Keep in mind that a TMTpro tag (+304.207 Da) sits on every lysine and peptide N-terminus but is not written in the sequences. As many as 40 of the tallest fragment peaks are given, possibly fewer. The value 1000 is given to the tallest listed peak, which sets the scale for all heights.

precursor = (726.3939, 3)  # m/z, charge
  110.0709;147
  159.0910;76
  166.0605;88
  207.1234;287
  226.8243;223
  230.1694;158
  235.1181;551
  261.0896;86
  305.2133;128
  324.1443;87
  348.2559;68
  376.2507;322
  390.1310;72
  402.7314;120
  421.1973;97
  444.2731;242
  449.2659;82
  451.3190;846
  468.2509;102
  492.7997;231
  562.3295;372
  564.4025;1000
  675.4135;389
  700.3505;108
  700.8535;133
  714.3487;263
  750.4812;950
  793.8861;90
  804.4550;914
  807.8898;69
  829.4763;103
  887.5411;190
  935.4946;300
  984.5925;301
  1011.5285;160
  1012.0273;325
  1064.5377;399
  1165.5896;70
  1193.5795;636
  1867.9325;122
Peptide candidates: {"AWLEMEEPHWLK": 0.99}
Elemental formula: C90[13C]14H155N19[15N]4O25S | Theoretical neutral mass: 2176.1636 Da | Precursor error: -1.7 ppm | Share of listed intensity explained: 83% | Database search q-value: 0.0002
Assignments: imm(H) (110.0709), imm(W) (159.0910), internal PH-CO (207.1234), internal PH (235.1181), internal EM (261.0896), whole tag (305.2133), internal HW (324.1443), a1 (348.2559), b1 (376.2507), internal EME (390.1310), internal PHW (421.1973), y4²⁺ (444.2731), y1 (451.3190), y5²⁺ (492.7997), b2 (562.3295), y2 (564.4025), b3 (675.4135), b9²⁺ (714.3487), y3 (750.4812), b4 (804.4550), y4 (887.5411), b5 (935.4946), y5 (984.5925), b6 (1064.5377), a7 (1165.5896), b7 (1193.5795)

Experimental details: The peptides result from digestion with trypsin. Measurements were performed with Orbitrap Fusion Lumos as the instrument.